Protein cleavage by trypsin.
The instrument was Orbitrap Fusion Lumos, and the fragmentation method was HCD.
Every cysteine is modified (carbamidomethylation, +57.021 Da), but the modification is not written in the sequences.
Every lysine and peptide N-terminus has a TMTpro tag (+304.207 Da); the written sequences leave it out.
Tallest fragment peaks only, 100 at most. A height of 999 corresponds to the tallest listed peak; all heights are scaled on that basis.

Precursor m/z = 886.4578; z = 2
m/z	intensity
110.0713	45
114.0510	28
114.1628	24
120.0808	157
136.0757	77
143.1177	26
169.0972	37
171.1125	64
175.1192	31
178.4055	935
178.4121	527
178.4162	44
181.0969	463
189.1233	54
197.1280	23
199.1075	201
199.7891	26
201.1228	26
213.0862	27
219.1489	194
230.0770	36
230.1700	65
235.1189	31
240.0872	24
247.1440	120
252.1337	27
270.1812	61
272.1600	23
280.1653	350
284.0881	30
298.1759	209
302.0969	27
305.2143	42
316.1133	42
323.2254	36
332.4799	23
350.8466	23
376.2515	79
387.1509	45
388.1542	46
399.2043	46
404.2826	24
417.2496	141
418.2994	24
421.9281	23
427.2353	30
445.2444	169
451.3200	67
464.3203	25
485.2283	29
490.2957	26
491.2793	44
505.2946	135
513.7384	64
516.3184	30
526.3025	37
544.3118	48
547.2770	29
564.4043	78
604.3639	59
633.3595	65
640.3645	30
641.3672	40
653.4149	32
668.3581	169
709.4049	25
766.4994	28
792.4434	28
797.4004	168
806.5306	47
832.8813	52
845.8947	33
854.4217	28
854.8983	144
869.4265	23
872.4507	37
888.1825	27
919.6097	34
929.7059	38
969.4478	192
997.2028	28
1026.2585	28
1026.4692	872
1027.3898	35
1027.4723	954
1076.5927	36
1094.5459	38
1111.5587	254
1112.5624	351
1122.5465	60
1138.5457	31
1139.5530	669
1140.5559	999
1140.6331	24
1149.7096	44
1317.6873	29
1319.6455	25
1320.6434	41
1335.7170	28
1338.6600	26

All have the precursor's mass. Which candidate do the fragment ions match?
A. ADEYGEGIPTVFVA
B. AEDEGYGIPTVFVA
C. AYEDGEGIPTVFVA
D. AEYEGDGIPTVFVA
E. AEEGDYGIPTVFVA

Option D. Matched b and y fragment ions: 7 for A, 7 for B, 7 for C, 10 for D and 7 for E.

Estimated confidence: high, 99%
Peak assignments: 1027.4723 (b7+i), 1026.4692 (b7), 1139.5530 (b8), 1112.5624 (a8+i), 280.1653 (int PTV-H2O), 1111.5587 (a8), 298.1759 (int PTV), 969.4478 (b6), 445.2444 (int PTVF), 668.3581 (b3), 797.4004 (b4), 120.0808 (imm F), 417.2496 (y4-H2O), 505.2946 (b2), 376.2515 (b1), 136.0757 (imm Y), 633.3595 (y6), 171.1125 (y2-H2O), 189.1233 (y2), 544.3118 (int PTVFV), 305.2143 (whole tag), 230.0770 (int GDG), 284.0881 (int EGD-H2O), 640.3645 (a3), 854.4217 (b5), 302.0969 (int EGD), 1319.6455 (b10-H2O)